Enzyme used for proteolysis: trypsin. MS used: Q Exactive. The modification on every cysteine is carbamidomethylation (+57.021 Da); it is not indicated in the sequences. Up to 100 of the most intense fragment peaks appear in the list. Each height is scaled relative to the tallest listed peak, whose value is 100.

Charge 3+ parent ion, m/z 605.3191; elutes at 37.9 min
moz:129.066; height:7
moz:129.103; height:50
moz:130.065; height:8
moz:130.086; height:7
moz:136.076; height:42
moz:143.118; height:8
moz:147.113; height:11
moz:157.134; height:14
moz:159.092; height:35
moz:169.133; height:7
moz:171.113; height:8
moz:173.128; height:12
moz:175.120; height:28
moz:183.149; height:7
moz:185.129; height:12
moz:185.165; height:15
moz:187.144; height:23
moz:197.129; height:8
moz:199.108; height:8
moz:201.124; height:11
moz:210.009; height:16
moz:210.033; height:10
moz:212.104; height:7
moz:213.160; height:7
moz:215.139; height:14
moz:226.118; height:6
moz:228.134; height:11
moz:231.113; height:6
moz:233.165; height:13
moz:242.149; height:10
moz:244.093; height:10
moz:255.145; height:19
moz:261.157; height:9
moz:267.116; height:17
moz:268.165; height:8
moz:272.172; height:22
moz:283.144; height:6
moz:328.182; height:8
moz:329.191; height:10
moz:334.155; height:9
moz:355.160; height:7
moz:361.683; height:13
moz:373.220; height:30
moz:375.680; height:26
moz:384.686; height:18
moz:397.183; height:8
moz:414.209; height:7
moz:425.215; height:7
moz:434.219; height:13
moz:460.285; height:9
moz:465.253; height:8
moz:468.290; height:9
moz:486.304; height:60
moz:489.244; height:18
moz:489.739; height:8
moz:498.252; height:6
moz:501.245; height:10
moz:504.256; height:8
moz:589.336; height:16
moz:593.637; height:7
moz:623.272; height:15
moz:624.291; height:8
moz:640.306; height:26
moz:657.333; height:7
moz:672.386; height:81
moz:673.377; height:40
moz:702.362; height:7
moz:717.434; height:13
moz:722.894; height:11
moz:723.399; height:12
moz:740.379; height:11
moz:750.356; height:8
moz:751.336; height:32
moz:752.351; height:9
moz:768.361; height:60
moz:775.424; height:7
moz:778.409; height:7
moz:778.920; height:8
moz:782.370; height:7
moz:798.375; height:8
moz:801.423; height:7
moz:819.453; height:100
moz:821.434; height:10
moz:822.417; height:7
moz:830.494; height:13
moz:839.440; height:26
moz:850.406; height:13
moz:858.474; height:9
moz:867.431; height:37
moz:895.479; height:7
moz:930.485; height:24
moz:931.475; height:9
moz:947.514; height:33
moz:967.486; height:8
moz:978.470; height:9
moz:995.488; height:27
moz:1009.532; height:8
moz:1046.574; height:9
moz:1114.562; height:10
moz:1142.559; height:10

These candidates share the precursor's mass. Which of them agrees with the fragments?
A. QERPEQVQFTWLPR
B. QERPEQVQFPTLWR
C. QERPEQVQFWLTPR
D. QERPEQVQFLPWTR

C

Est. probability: 0.99
Peaks accounted for:
immonium W 159.09
internal TP-CO 171.11
y1 175.12
internal LT-CO 187.14
internal LT-H2O 197.13
internal TP 199.11
internal LT 215.14
internal QV 228.13
y2-NH3 255.15
y2 272.17
y5-NH3++ 328.18
internal FW 334.16
internal PEQ 355.16
y3 373.22
b6-H2O++ 375.68
b6++ 384.69
b3-NH3 397.18
b3 414.21
b7-H2O++ 425.22
b7++ 434.22
y7-H2O++ 465.25
y4-H2O 468.29
y4 486.30
b8-H2O++ 489.24
b8-NH3++ 489.74
b8++ 498.25
b5-NH3 623.27
b5 640.31
y5 672.39
b6-H2O 750.36
b6-NH3 751.34
b6 768.36
y12++ 778.92
y6 819.45
a7 839.44
b7-NH3 850.41
b7 867.43
y7-NH3 930.49
y7 947.51
b8-NH3 978.47
b8 995.49
y8 1046.57
a9 1114.56
b9 1142.56